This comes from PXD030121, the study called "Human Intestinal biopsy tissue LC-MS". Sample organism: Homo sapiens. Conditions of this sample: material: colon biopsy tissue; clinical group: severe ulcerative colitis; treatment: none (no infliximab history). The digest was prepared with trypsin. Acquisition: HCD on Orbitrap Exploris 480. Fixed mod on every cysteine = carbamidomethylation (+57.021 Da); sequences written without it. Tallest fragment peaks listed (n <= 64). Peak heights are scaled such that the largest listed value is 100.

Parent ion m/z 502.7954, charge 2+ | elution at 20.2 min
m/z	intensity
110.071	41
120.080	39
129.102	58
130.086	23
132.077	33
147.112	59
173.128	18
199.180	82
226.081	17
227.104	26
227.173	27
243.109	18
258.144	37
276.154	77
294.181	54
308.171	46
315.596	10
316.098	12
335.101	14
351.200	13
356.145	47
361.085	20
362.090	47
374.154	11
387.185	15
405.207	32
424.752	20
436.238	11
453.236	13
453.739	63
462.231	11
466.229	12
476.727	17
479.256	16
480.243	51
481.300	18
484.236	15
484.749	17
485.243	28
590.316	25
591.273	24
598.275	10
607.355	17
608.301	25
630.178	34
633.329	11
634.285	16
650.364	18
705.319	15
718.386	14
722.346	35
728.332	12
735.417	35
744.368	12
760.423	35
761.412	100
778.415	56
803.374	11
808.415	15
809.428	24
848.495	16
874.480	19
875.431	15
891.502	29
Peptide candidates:
- ILQK[+43.0058]QGFK [0.50]
- [+43.0058]-ILQKQGFK [0.40]
Source protein: Dihydrolipoyl dehydrogenase, mitochondrial (DLD, P09622)
Protein's organism: Homo sapiens
Measured neutral mass: 1003.576 Da
Peak identities (best match): [(120.080, "immonium F"), (129.102, "y(1)-H2O"), (130.086, "y(1)-NH3"), (147.112, "y(1)"), (199.180, "a(2)"), (227.173, "b(2)"), (294.181, "y(2)"), (351.200, "y(3)"), (462.231, "y(4)-NH3"), (479.256, "y(4)"), (485.243, "QK[+43.0058]QG internal"), (633.329, "y(5)-NH3"), (650.364, "y(5)"), (778.415, "y(6)"), (874.480, "y(7)-NH3"), (891.502, "y(7)")]